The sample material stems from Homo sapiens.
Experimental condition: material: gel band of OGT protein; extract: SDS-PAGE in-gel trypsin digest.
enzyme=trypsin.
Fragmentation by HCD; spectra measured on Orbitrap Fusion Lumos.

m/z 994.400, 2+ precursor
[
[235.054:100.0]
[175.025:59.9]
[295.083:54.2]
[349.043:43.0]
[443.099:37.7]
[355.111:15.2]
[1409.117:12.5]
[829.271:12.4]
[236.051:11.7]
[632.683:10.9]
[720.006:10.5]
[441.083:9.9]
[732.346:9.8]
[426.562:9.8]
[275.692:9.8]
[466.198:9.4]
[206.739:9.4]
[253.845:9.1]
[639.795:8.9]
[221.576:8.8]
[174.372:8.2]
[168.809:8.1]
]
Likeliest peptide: M(ox)M(ox)EGLDDGPDFLSEEDR - 60%
Identified fragments: 295.083 is b2